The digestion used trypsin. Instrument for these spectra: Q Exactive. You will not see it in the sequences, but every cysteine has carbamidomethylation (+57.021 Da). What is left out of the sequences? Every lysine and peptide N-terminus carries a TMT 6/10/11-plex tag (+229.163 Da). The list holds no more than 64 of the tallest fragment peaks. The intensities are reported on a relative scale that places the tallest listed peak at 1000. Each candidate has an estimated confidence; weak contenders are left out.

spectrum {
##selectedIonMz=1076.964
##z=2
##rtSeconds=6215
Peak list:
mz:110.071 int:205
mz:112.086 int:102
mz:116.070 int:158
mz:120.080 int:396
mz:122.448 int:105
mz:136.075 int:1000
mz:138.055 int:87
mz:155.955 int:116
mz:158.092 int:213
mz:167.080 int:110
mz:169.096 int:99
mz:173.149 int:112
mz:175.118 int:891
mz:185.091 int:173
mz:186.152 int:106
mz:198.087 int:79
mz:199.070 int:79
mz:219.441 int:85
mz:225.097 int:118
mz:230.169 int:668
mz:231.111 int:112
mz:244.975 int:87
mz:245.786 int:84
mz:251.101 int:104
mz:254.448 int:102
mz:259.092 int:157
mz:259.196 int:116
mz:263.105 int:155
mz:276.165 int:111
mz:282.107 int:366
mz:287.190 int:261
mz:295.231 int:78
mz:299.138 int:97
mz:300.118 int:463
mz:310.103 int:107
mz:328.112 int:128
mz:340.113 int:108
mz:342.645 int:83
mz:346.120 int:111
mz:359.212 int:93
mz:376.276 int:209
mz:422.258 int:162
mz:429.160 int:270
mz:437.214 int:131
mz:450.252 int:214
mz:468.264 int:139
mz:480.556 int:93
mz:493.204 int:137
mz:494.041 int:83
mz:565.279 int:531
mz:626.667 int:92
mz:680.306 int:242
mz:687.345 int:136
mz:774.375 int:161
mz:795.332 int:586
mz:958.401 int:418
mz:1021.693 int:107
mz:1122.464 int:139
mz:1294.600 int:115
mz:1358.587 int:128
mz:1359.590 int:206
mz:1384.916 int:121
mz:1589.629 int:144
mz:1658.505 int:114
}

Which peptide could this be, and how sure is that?
GYN(deam)DDYYEESYFTTR
Confidence: secure, 99%

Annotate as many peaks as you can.
112.086 is imm(R-NH3); 120.080 is imm(F); 136.075 is imm(Y); 158.092 is y_1-NH3; 175.118 is y_1; 230.169 is tag ion; 251.101 is SY internal; 259.092 is EE internal; 259.196 is a_1; 276.165 is y_2; 287.190 is b_1; 328.112 is EES-H2O internal; 346.120 is EES internal; 422.258 is a_2; 450.252 is b_2; 565.279 is b_3; 680.306 is b_4; 687.345 is y_5; 774.375 is y_6; 795.332 is b_5; 958.401 is b_6; 1358.587 is y_10; 1359.590 is y_10 isotope

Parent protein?
Emerin (EMD, P50402), residues 89 to 103.

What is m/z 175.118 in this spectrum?
The m/z 175.118 peak is y_1, meaning the last residue (R), charge 1+.

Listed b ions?
b1, b2, b3, b4, b5 and b6.

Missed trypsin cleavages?
No, none.